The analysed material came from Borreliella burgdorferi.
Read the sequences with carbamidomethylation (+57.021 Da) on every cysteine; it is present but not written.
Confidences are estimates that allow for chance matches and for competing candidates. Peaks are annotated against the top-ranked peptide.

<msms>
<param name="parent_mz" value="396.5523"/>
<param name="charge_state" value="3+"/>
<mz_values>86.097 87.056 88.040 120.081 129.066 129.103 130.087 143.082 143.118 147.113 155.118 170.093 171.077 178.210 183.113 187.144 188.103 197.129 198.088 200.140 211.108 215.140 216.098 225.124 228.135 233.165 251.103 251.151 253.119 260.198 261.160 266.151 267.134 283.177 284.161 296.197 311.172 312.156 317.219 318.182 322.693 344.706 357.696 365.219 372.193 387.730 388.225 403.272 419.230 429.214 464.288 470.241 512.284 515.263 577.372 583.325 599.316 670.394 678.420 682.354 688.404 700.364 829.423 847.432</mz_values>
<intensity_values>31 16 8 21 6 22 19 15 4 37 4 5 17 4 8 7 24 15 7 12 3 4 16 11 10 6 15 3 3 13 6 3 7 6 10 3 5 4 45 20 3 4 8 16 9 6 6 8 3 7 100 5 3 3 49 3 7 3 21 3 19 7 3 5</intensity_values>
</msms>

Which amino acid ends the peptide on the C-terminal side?
Lysine [K].

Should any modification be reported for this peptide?
Yes, specifically deamidation on N7.

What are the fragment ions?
[(86.097, "L/I immonium"), (87.056, "N immonium"), (120.081, "F immonium"), (129.103, "y_1-H2O"), (130.087, "y_1-NH3"), (147.113, "y_1"), (200.140, "a_2"), (211.108, "b_2-NH3"), (228.135, "b_2"), (260.198, "y_2"), (512.284, "y_4"), (599.316, "y_5"), (682.354, "y_6-H2O"), (700.364, "y_6"), (829.423, "y_7-H2O"), (847.432, "y_7")]

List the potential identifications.
* LNIFTSN[Deamidated]HLK (0.99)

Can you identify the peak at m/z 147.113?
m/z 147.113 corresponds to y_1, i.e. the last residue (K), charge 1+.

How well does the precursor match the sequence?
Error +0.4 ppm vs. calculated m/z 396.5522.